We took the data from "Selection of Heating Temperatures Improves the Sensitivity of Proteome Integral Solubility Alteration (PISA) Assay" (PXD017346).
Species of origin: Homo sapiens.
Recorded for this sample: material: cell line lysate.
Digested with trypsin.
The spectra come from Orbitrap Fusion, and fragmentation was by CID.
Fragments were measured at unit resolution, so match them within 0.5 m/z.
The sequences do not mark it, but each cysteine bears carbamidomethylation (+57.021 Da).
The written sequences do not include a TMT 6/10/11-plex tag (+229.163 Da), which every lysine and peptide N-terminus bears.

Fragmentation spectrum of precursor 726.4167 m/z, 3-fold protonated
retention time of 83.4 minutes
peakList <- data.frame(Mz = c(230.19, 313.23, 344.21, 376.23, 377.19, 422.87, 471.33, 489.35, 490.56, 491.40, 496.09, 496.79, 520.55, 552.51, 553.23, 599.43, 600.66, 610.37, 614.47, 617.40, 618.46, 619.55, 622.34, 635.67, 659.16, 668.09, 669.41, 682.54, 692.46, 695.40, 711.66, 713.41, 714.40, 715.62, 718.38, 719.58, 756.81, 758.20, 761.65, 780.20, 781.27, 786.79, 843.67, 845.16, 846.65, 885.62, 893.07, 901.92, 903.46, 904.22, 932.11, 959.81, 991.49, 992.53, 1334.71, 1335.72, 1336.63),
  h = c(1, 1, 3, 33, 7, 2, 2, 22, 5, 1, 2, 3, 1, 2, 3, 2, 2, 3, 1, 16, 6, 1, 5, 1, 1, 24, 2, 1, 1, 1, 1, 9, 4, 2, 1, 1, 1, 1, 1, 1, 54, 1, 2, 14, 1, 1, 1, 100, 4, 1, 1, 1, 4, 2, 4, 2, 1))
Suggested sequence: VVDAVMM(ox)LDDLLQLK
Conf.: low
Also possible: VVDAVM(ox)MLDDLLQLK (very low)
Organism: Homo sapiens
Assignments for the first candidate:
376.23	y1
377.19	y1 isotope
489.35	y2
599.43	y3-H2O
610.37	b9²⁺
617.40	y3
618.46	y3 isotope
668.09	b10²⁺
713.41	b5
714.40	b5 isotope
781.27	b12²⁺
845.16	b13²⁺
901.92	b14²⁺
991.49	b7
992.53	b7 isotope
1334.71	b10
1335.72	b10 isotope